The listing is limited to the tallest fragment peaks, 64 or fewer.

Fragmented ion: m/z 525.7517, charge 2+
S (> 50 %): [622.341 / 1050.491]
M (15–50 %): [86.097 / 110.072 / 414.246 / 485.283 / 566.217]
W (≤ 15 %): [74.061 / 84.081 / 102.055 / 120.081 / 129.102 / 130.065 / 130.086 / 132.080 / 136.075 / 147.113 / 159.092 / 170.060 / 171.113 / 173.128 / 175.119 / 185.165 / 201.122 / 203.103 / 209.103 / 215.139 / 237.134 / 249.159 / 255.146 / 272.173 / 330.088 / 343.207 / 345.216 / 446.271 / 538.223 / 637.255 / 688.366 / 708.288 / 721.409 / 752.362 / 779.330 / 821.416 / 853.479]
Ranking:
#1 C[Pyro-carbamidomethyl]WVHAAAPR 75%
Measured neutral mass: 1049.489 Da
Annotation:
110.072,imm H
159.092,imm W
175.119,y1
209.103,internal HA
237.134,internal VH
255.146,y2-NH3
272.173,y2
330.088,b2
343.207,y3
414.246,y4
485.283,y5
538.223,a4
566.217,b4
622.341,y6
637.255,b5
708.288,b6
721.409,y7
779.330,b7
1050.491,precursor

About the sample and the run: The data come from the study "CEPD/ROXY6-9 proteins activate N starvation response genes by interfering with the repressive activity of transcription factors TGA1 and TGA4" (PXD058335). Species of origin: Arabidopsis thaliana. Recorded for this sample: strain: Col-0; material: root; treatment: biotin 150 µM, 1 h; extract: streptavidin pull-down of biotinylated proteins. Enzymatic digestion was performed using trypsin. Instrument: Q Exactive HF. Charge deconvolution was applied to those fragments whose charge was readable.